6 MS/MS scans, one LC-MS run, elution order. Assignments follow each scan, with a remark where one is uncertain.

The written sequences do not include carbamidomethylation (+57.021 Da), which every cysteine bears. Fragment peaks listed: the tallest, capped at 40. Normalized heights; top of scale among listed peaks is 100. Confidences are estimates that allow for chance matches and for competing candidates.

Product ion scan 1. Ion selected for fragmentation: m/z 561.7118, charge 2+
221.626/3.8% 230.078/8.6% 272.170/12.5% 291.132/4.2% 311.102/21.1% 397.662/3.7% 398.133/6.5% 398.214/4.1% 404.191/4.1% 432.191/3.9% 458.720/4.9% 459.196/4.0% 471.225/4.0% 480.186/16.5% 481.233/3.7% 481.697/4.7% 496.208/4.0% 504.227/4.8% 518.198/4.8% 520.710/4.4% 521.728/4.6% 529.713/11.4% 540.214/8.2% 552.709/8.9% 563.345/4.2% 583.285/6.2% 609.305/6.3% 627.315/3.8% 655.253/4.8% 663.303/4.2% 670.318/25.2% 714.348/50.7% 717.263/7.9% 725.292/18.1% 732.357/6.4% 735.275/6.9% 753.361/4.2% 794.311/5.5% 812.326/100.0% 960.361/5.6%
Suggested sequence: YM(+15.99)SGQTS(+79.97)PR - fairly confident, 90% or YM(+15.99)SGQT(+79.97)SPR - doubtful, 5%
Elemental formula: C42H68N13O19PS | Precursor error: -10.9 ppm | Bonds covered: 5 of 8
Assigned peaks (first sequence):
221.626/3.8% [y4-H3PO4²⁺] 230.078/8.6% [unknown] 272.170/12.5% [y2] 291.132/4.2% [unknown] 311.102/21.1% [b2] 397.662/3.7% [y7-H2O²⁺] 398.133/6.5% [b3] 398.214/4.1% [unknown] 404.191/4.1% [unknown] 432.191/3.9% [unknown] 458.720/4.9% [unknown] 459.196/4.0% [unknown] 471.225/4.0% [unknown] 480.186/16.5% [y8²⁺] 481.233/3.7% [unknown] 481.697/4.7% [unknown] 496.208/4.0% [unknown] 504.227/4.8% [unknown] 518.198/4.8% [unknown] 520.710/4.4% [unknown] 521.728/4.6% [unknown] 529.713/11.4% [precursor-CH4SO²⁺] 540.214/8.2% [y4] 552.709/8.9% [precursor-H2O²⁺] 563.345/4.2% [unknown] 583.285/6.2% [unknown] 609.305/6.3% [unknown] 627.315/3.8% [y6-H3PO4] 655.253/4.8% [unknown] 663.303/4.2% [unknown] 670.318/25.2% [unknown] 714.348/50.7% [y7-H3PO4] 717.263/7.9% [unknown] 725.292/18.1% [y6] 732.357/6.4% [unknown] 735.275/6.9% [unknown] 753.361/4.2% [unknown] 794.311/5.5% [y7-H2O] 812.326/100.0% [y7] 960.361/5.6% [unknown]

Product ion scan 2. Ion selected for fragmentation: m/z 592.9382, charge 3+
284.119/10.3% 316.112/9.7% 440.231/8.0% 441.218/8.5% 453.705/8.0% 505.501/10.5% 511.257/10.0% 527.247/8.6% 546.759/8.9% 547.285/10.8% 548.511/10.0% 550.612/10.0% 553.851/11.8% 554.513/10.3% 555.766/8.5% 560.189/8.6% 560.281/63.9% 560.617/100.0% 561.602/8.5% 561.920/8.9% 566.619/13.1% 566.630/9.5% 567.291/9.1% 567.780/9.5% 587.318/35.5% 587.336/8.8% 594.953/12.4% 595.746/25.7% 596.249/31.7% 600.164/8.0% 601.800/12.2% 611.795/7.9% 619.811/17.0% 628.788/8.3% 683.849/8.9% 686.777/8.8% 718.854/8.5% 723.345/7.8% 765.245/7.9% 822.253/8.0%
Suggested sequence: RSS(+79.97)QPPADRDPAPFR - doubtful, 35% or RS(+79.97)SQPPADRDPAPFR - doubtful, 25% or anything else - tentative, 40%
Assigned peaks (first sequence):
284.119/10.3% [unknown] 316.112/9.7% [unknown] 440.231/8.0% [unknown] 441.218/8.5% [b4-H3PO4] 453.705/8.0% [unknown] 505.501/10.5% [unknown] 511.257/10.0% [unknown] 527.247/8.6% [unknown] 546.759/8.9% [b10-H3PO4²⁺] 547.285/10.8% [unknown] 548.511/10.0% [unknown] 550.612/10.0% [unknown] 553.851/11.8% [unknown] 554.513/10.3% [unknown] 555.766/8.5% [unknown] 560.189/8.6% [unknown] 560.281/63.9% [precursor-H3PO4³⁺] 560.617/100.0% [precursor-H3PO4³⁺+i] 561.602/8.5% [unknown] 561.920/8.9% [unknown] 566.619/13.1% [unknown] 566.630/9.5% [unknown] 567.291/9.1% [unknown] 567.780/9.5% [unknown] 587.318/35.5% [unknown] 587.336/8.8% [y5] 594.953/12.4% [unknown] 595.746/25.7% [b10²⁺] 596.249/31.7% [b10²⁺+i] 600.164/8.0% [unknown] 601.800/12.2% [unknown] 611.795/7.9% [unknown] 619.811/17.0% [y11²⁺] 628.788/8.3% [unknown] 683.849/8.9% [y12²⁺] 686.777/8.8% [unknown] 718.854/8.5% [unknown] 723.345/7.8% [unknown] 765.245/7.9% [unknown] 822.253/8.0% [unknown]

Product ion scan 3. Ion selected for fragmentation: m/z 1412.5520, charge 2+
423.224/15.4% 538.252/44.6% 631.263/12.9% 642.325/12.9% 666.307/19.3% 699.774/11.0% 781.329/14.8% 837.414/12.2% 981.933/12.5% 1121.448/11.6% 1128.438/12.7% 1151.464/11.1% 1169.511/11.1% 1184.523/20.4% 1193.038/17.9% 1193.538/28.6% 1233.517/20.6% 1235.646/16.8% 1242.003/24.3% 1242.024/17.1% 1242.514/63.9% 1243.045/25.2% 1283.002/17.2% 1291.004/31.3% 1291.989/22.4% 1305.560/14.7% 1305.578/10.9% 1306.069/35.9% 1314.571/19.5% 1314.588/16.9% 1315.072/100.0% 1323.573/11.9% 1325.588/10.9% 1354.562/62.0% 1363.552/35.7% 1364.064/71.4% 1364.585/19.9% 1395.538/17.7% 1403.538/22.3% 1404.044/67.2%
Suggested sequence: ENPPVEDS(+79.97)S(+79.97)DEDDKRNQGNLYDK - fairly confident, 90%
Elemental formula: C108H168N32O53P2 | Precursor error: -0.5 ppm | Bonds covered: 5 of 22
Assigned peaks:
423.224/15.4% [int(PPVE)] 538.252/44.6% [int(PPVED)] 631.263/12.9% [unknown] 642.325/12.9% [unknown] 666.307/19.3% [b6] 699.774/11.0% [unknown] 781.329/14.8% [b7] 837.414/12.2% [y7] 981.933/12.5% [unknown] 1121.448/11.6% [unknown] 1128.438/12.7% [unknown] 1151.464/11.1% [b20-H3PO4²⁺] 1169.511/11.1% [unknown] 1184.523/20.4% [unknown] 1193.038/17.9% [unknown] 1193.538/28.6% [unknown] 1233.517/20.6% [unknown] 1235.646/16.8% [y10] 1242.003/24.3% [unknown] 1242.024/17.1% [y21-H3PO4²⁺] 1242.514/63.9% [unknown] 1243.045/25.2% [unknown] 1283.002/17.2% [unknown] 1291.004/31.3% [y21²⁺] 1291.989/22.4% [unknown] 1305.560/14.7% [unknown] 1305.578/10.9% [unknown] 1306.069/35.9% [unknown] 1314.571/19.5% [unknown] 1314.588/16.9% [unknown] 1315.072/100.0% [unknown] 1323.573/11.9% [unknown] 1325.588/10.9% [unknown] 1354.562/62.0% [unknown] 1363.552/35.7% [precursor-H3PO4²⁺] 1364.064/71.4% [precursor-H3PO4²⁺+i] 1364.585/19.9% [unknown] 1395.538/17.7% [unknown] 1403.538/22.3% [precursor-H2O²⁺] 1404.044/67.2% [precursor-NH3²⁺]

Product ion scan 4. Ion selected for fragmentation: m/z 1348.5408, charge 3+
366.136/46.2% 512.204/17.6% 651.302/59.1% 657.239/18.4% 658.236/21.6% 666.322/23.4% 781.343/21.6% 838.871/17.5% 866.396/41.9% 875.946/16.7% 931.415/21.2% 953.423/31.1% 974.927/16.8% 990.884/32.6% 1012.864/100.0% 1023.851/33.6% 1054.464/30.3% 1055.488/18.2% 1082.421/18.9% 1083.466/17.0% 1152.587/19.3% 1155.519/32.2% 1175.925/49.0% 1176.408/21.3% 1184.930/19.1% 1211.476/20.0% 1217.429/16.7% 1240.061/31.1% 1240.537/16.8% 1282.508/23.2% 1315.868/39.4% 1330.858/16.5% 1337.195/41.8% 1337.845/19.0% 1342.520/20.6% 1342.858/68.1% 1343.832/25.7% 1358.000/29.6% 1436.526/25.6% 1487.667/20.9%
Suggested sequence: LHSAEQDADDEAADDTDDTS(+79.97)SVTSSASSTTSSQSGSGTSR - doubtful, 15% or LHSAEQDADDEAADDTDDTSS(+79.97)VTSSASSTTSSQSGSGTSR - doubtful, 15% or LHSAEQDADDEAADDT(+79.97)DDTSSVTSSASSTTSSQSGSGTSR - doubtful, 10% or LHSAEQDADDEAADDTDDTSSVTSSAS(+79.97)STTSSQSGSGTSR - doubtful, 10% or anything else - tentative, 50%
Assigned peaks (first sequence):
366.136/46.2% [unknown] 512.204/17.6% [unknown] 651.302/59.1% [y7] 657.239/18.4% [unknown] 658.236/21.6% [unknown] 666.322/23.4% [b6] 781.343/21.6% [b7] 838.871/17.5% [unknown] 866.396/41.9% [y9] 875.946/16.7% [unknown] 931.415/21.2% [y20²⁺] 953.423/31.1% [y10] 974.927/16.8% [unknown] 990.884/32.6% [unknown] 1012.864/100.0% [unknown] 1023.851/33.6% [unknown] 1054.464/30.3% [y11] 1055.488/18.2% [unknown] 1082.421/18.9% [b10] 1083.466/17.0% [unknown] 1152.587/19.3% [unknown] 1155.519/32.2% [y12] 1175.925/49.0% [b22-H2O²⁺] 1176.408/21.3% [b22-NH3²⁺] 1184.930/19.1% [b22²⁺] 1211.476/20.0% [b11] 1217.429/16.7% [unknown] 1240.061/31.1% [unknown] 1240.537/16.8% [unknown] 1282.508/23.2% [b12] 1315.868/39.4% [precursor-H3PO4³⁺] 1330.858/16.5% [unknown] 1337.195/41.8% [unknown] 1337.845/19.0% [unknown] 1342.520/20.6% [precursor-H2O³⁺] 1342.858/68.1% [precursor-NH3³⁺] 1343.832/25.7% [unknown] 1358.000/29.6% [b26²⁺] 1436.526/25.6% [b28-NH3²⁺] 1487.667/20.9% [y16]

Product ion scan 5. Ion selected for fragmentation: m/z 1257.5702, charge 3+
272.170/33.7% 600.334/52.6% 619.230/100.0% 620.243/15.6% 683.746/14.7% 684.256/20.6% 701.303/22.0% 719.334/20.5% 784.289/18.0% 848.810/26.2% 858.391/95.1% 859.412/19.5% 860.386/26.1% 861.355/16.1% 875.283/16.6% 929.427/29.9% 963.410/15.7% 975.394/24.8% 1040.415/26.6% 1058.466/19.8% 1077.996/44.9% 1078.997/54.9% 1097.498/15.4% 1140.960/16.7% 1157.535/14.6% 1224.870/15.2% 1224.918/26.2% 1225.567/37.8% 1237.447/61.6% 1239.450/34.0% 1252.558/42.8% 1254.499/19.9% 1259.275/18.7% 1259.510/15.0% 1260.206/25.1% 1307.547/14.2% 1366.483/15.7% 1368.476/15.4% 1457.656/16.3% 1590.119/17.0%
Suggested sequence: GPPNS(+79.97)PDLKLSDSDIPGSSEESPQVVEAPGTESDPR - tentative, 45% or GPPNSPDLKLS(+79.97)DSDIPGSSEESPQVVEAPGTESDPR - doubtful, 5% or GPPNSPDLKLSDS(+79.97)DIPGSSEESPQVVEAPGTESDPR - doubtful, 5% or anything else - tentative, 45%
Assigned peaks (first sequence):
272.170/33.7% [y2] 600.334/52.6% [unknown] 619.230/100.0% [unknown] 620.243/15.6% [unknown] 683.746/14.7% [unknown] 684.256/20.6% [unknown] 701.303/22.0% [unknown] 719.334/20.5% [unknown] 784.289/18.0% [unknown] 848.810/26.2% [unknown] 858.391/95.1% [y8] 859.412/19.5% [unknown] 860.386/26.1% [unknown] 861.355/16.1% [unknown] 875.283/16.6% [unknown] 929.427/29.9% [y9] 963.410/15.7% [unknown] 975.394/24.8% [unknown] 1040.415/26.6% [unknown] 1058.466/19.8% [y10] 1077.996/44.9% [y21²⁺] 1078.997/54.9% [unknown] 1097.498/15.4% [unknown] 1140.960/16.7% [unknown] 1157.535/14.6% [y11] 1224.870/15.2% [unknown] 1224.918/26.2% [unknown] 1225.567/37.8% [unknown] 1237.447/61.6% [unknown] 1239.450/34.0% [unknown] 1252.558/42.8% [unknown] 1254.499/19.9% [unknown] 1259.275/18.7% [unknown] 1259.510/15.0% [unknown] 1260.206/25.1% [unknown] 1307.547/14.2% [unknown] 1366.483/15.7% [unknown] 1368.476/15.4% [unknown] 1457.656/16.3% [unknown] 1590.119/17.0% [unknown]

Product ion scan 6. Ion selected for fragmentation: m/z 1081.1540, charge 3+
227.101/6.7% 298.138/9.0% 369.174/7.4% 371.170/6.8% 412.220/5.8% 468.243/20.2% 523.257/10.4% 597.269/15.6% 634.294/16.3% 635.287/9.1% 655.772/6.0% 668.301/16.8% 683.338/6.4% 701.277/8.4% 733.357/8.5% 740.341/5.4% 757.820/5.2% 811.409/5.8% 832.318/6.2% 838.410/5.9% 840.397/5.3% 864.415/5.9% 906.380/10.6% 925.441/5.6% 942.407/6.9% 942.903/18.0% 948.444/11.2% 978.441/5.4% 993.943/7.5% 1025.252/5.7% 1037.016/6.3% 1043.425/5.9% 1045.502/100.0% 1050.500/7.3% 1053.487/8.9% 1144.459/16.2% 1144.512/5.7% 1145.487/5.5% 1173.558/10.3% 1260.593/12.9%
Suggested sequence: T(+79.97)PQPGSPSPNTPCLPEAAVSQPGSAVASDWR - tentative, 40% or TPQPGS(+79.97)PSPNTPCLPEAAVSQPGSAVASDWR - doubtful, 30% or TPQPGSPS(+79.97)PNTPCLPEAAVSQPGSAVASDWR - doubtful, 15%
Assigned peaks (first sequence):
227.101/6.7% [int(PE)] 298.138/9.0% [int(PEA)] 369.174/7.4% [int(SPSP)] 371.170/6.8% [int(PCL)] 412.220/5.8% [unknown] 468.243/20.2% [int(PEAAV)] 523.257/10.4% [y10²⁺] 597.269/15.6% [int(PCLPE)] 634.294/16.3% [y5] 635.287/9.1% [unknown] 655.772/6.0% [unknown] 668.301/16.8% [int(PCLPEA)] 683.338/6.4% [unknown] 701.277/8.4% [unknown] 733.357/8.5% [y6] 740.341/5.4% [unknown] 757.820/5.2% [unknown] 811.409/5.8% [unknown] 832.318/6.2% [b8] 838.410/5.9% [unknown] 840.397/5.3% [unknown] 864.415/5.9% [y17²⁺] 906.380/10.6% [unknown] 925.441/5.6% [unknown] 942.407/6.9% [unknown] 942.903/18.0% [unknown] 948.444/11.2% [y9] 978.441/5.4% [unknown] 993.943/7.5% [unknown] 1025.252/5.7% [unknown] 1037.016/6.3% [unknown] 1043.425/5.9% [b10] 1045.502/100.0% [y10] 1050.500/7.3% [unknown] 1053.487/8.9% [unknown] 1144.459/16.2% [b11] 1144.512/5.7% [unknown] 1145.487/5.5% [unknown] 1173.558/10.3% [y11] 1260.593/12.9% [y12]

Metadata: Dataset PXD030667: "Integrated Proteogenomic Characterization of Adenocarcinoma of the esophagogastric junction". Species of origin: Homo sapiens. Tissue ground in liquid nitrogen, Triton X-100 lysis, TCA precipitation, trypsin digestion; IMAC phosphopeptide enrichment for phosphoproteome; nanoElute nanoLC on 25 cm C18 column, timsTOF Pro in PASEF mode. The peptides result from digestion with trypsin.